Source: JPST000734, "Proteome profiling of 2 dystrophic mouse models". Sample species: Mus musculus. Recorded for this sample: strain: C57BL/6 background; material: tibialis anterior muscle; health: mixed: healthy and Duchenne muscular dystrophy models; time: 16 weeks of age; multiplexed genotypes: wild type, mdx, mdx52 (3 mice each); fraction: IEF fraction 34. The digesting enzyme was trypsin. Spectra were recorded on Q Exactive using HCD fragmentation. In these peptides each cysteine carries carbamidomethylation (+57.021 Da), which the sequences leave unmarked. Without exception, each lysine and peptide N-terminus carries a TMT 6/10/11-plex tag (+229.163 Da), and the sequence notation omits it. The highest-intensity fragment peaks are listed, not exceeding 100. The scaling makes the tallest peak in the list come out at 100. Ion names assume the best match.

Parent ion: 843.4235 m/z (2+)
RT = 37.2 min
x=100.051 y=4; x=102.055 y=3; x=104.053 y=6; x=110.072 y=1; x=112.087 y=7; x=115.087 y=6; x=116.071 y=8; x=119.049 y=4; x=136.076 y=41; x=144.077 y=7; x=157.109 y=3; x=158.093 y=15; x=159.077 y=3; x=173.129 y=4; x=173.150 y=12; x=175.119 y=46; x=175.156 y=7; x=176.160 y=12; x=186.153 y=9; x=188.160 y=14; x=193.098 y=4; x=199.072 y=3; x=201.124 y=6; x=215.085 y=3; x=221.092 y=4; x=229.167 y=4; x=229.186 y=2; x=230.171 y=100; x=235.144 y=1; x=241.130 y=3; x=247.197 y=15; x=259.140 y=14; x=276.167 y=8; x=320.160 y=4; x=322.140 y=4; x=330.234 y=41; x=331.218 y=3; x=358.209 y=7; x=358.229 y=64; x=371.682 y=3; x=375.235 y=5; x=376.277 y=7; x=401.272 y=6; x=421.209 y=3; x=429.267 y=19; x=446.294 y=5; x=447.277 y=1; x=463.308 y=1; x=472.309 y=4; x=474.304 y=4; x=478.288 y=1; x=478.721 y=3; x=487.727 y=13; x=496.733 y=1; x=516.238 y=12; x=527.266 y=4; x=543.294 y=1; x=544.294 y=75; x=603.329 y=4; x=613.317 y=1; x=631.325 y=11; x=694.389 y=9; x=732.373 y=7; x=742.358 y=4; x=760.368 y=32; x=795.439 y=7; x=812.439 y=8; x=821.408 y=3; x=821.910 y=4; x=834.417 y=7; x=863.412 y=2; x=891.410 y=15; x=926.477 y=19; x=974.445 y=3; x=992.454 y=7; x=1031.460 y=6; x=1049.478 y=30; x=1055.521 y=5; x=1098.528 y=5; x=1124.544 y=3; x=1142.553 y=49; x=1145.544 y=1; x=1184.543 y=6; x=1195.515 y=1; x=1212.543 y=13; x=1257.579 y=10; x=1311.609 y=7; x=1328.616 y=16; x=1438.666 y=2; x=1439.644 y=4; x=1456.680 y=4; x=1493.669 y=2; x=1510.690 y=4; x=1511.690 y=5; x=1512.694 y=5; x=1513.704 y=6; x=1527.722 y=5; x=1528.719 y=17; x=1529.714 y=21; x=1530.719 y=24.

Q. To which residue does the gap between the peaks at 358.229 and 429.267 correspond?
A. Subtraction gives 71.038, which matches the residue mass of alanine (A) (71.037).

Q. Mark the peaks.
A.
  175.119 y1 +R
  276.167 y2 +T
  375.235 y3 +V
  474.304 y4 +V
  694.389 y6 +GY
  795.439 y7 +T
  926.477 y8 +M
  1055.521 y9 +E
  1142.553 y10 +S
  1257.579 y11 +D
  1328.616 y12 +A
  358.229 b1 +Q
  429.267 b2 +A
  544.294 b3 +D
  631.325 b4 +S
  760.368 b5 +E
  891.410 b6 +M
  992.454 b7 +T
  1049.478 b8 +G
  1212.543 b9 +Y
  1311.609 b10 +V
  157.109 y1-H2O
  158.093 y1-NH3
  259.140 y2-NH3
  358.209 y3-NH3
  1124.544 y10-H2O
  527.266 b3-NH3
  613.317 b4-H2O
  742.358 b5-H2O
  974.445 b7-H2O
  1031.460 b8-H2O
  1195.515 b9-NH3
  330.234 a1
  401.272 a2
  603.329 a4
  732.373 a5
  863.412 a6
  1184.543 a9
  834.417 precursor-H2O(2+)
  159.077 int TG
  173.129 int VT-CO
  193.098 int GY-CO
  201.124 int VT
  221.092 int GY
  320.160 int GYV
  322.140 int TGY
  421.209 int TGYV
  102.055 Imm-E
  104.053 Imm-M
  112.087 Imm-R-NH3
  136.076 Imm-Y
  230.171 intact tag

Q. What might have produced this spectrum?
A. QADSEMTGYVVTR
Confidence: secure, 99%

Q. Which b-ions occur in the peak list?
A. b1, b2, b3, b4, b5, b6, b7, b8, b9 and b10.

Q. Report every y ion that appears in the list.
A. y1, y2, y3, y4, y6, y7, y8, y9, y10, y11 and y12.

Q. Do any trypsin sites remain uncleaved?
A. No missed cleavages.

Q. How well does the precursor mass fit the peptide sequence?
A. Error in ppm: +1.9 (calculated m/z 843.4219).